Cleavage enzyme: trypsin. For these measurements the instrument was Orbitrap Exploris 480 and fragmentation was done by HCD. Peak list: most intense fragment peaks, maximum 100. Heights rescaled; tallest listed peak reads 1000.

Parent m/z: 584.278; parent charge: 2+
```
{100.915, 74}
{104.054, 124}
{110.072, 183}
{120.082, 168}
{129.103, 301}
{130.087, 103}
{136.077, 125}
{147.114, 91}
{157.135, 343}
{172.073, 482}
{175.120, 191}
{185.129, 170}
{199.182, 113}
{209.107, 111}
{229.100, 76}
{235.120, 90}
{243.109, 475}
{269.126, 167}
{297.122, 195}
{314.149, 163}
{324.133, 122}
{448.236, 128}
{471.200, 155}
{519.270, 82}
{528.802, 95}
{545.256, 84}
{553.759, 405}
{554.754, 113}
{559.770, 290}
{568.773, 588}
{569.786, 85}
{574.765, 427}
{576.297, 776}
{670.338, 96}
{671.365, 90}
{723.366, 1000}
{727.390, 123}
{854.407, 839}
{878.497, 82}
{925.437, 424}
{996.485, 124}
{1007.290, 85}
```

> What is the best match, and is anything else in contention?
  GNAAMFGAAAMR - near certain, 99%

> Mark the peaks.
| m/z | ion |
|---|---|
| 723.366 | y7 |
| 854.407 | y8 |
| 576.297 | y6 |
| 172.073 | b2 |
| 243.109 | b3 |
| 925.437 | y9 |
| 297.122 | b4-17 |
| 175.120 | y1 |
| 120.082 | imm F |
| 314.149 | b4 |
| 448.236 | y4 |
| 104.054 | imm M |
| 996.485 | y10 |
| 519.270 | y5 |

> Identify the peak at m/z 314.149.
m/z 314.149 is labelled b4, which refers to the first 4 residues (GNAA), charge 1+.

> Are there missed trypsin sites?
Missed sites: 0.